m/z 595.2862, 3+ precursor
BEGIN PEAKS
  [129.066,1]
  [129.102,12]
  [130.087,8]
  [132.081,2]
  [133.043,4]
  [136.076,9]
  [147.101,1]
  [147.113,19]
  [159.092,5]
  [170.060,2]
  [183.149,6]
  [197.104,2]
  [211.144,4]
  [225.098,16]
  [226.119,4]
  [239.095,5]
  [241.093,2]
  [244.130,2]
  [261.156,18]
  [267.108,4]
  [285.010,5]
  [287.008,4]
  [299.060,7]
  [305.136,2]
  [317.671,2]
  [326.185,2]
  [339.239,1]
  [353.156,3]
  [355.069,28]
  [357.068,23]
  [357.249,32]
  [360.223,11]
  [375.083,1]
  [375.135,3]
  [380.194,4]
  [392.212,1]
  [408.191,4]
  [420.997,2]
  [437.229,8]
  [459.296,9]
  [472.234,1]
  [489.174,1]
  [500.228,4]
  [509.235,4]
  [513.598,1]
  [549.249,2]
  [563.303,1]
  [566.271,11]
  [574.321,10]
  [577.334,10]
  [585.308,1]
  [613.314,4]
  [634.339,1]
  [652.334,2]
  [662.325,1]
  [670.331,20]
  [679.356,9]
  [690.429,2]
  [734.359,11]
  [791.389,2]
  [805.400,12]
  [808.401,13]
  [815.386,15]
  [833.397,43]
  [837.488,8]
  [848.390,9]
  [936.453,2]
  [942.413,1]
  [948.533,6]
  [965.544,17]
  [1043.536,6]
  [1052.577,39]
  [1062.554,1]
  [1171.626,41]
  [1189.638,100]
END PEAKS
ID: WLHEIEQNC[Carbamidomethyl]DVVNK (high, 99%)
Molecular formula: C77H118N22O25S; Calculated monoisotopic mass: 1782.8359 Da; Precursor error: +0.5 ppm; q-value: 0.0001; Neutral mass: 1782.837 Da; Residues whose order the peaks leave open: W1-H3
Peak labels: 147.113 y1; 261.156 y2; 360.223 y3; 459.296 y4; 574.321 y5; 734.359 y6; 848.390 y7; 437.229 b3; 566.271 b4; 679.356 b5; 808.401 b6; 936.453 b7; 129.102 y1-H2O; 130.087 y1-NH3; 244.130 y2-NH3; 375.135 int C[Carbamidomethyl]DV; 380.194 int LHE; 489.174 int NC[Carbamidomethyl]DV; 509.235 int HEIE; 133.043 C(cam) immonium; 159.092 W immonium

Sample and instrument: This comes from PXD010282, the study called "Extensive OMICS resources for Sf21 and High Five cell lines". The study covers Spodoptera frugiperda and Trichoplusia ni. Sample details: strain: High Five; material: cells; extract: tryptic peptides, high pH reversed-phase prefractionated; method: MaxQuant Andromeda peak list, HCD FTMS. Proteolysis: trypsin. Multiply charged fragments may be listed at their singly charged m/z, since the data were charge-deconvoluted.